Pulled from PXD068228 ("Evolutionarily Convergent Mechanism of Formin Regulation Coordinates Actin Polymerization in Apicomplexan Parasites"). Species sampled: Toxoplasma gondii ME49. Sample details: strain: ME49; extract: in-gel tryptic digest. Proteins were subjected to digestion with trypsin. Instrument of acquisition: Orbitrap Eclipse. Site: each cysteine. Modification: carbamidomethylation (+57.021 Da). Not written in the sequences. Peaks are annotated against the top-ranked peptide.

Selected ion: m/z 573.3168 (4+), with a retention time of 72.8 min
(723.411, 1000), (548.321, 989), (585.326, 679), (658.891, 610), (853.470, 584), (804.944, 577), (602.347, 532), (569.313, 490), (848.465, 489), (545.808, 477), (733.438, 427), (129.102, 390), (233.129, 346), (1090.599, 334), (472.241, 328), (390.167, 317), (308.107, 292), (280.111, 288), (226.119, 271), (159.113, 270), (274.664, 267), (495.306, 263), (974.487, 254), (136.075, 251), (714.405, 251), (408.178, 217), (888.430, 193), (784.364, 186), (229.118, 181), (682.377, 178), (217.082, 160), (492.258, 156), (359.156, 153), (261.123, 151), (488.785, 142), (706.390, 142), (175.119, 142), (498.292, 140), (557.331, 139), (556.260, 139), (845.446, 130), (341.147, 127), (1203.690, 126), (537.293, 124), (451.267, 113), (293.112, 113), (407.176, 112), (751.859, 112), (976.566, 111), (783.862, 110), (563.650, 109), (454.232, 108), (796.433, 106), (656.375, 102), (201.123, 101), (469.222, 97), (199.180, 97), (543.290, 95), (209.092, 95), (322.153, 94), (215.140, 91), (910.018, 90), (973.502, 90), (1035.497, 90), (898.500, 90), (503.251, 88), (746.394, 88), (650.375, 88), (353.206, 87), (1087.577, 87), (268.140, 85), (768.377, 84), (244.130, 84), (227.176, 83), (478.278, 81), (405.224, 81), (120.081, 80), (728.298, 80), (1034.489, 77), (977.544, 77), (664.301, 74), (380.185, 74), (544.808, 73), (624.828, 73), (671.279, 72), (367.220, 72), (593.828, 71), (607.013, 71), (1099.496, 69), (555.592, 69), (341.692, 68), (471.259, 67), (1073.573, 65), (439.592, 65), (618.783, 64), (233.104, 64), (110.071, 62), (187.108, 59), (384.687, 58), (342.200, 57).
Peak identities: y12^2+ at 723.411, y4 at 548.321, b5 at 585.326, y11^2+ at 658.891, y14^2+ at 853.470, y13^2+ at 804.944, y10^2+ at 602.347, y14^3+ at 569.313, y7 at 848.465, y9^2+ at 545.808, y6 at 733.438, int(PY-CO) at 233.129, y9 at 1090.599, b4 at 472.241, int(PYE) at 390.167, b2-H2O at 226.119, y4^2+ at 274.664, b8 at 974.487, immonium Y at 136.075, y12-H2O^2+ at 714.405, int(DL) at 229.118, b6 at 682.377, b3 at 359.156, int(PY) at 261.123, y8^2+ at 488.785, y1 at 175.119, a5 at 557.331, b7 at 845.446, b3-H2O at 341.147, y10 at 1203.690, y9-NH3^2+ at 537.293, y3 at 451.267, int(YE) at 293.112, y8 at 976.566, b4-H2O at 454.232, y13-NH3^2+ at 796.433, int(DL-CO) at 201.123, int(LL-CO) at 199.180, y15^2+ at 910.018, int(LPYE) at 503.251, y11-NH3^2+ at 650.375, b9 at 1087.577, b2 at 244.130, int(LL) at 227.176, y6^2+ at 367.220, y10-NH3^2+ at 593.828, y15^3+ at 607.013, b6^2+ at 341.692, int(INKD) at 471.259, y9-NH3 at 1073.573, y11^3+ at 439.592
Top hit: DKDLLPYEIINKDGKPYIR
Est. probability: 99%
Lower-ranked matches: nothing close
Modifications: none | Calculated mass: 2289.2369 Da | Share of listed intensity explained: 69% | Backbone bonds with an ion: 15 of 18 | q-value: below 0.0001 | Residues whose order the peaks leave open: D1-K2, G14-K15, Y17-I18